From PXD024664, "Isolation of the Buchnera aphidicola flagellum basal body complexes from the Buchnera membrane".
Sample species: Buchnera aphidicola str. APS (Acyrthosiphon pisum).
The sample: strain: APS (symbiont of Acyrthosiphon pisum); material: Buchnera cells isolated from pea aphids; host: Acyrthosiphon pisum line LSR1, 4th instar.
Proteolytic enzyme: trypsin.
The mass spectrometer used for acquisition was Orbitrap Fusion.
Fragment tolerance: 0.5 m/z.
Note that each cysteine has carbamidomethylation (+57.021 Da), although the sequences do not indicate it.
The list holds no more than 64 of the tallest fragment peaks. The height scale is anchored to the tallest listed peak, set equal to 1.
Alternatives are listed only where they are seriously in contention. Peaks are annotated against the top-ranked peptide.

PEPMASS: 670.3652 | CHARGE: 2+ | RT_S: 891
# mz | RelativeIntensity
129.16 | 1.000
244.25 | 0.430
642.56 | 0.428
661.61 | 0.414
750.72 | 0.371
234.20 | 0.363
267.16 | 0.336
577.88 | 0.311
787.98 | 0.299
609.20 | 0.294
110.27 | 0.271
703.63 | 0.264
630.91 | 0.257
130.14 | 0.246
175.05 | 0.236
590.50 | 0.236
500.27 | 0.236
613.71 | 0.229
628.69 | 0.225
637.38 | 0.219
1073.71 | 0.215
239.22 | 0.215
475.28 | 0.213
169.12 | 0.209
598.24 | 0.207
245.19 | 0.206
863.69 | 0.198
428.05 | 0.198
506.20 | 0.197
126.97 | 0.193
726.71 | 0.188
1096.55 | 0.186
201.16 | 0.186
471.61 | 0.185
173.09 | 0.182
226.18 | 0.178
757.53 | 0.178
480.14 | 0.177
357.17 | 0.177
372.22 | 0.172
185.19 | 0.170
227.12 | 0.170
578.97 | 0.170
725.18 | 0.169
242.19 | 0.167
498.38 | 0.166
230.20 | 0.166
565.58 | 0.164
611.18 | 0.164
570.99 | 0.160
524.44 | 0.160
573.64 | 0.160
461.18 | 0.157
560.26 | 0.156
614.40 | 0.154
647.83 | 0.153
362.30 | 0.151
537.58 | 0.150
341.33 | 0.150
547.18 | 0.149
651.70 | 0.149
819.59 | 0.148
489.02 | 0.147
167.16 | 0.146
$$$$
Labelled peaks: 129.16 y1-H2O, 234.20 y2, 239.22 a2, 267.16 b2, 524.44 b4, 537.58 y9(2+), 590.50 y5, 637.38 b5, 661.61 parent-H2O(2+), 703.63 y6, 1073.71 y9
Top candidate: HEKEIIENISK
How sure: 99%
Could also be: n/a
Modifications: none
Mass error: +1.1 ppm
Bond coverage: 5 of 10
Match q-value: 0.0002
Source protein: Flagellar motor switch protein FliG (fliG, P57176)
Measured neutral mass: 1338.716 Da
Order not shown by the fragments: H1-E2, K3-E4, E7-I9, S10-K11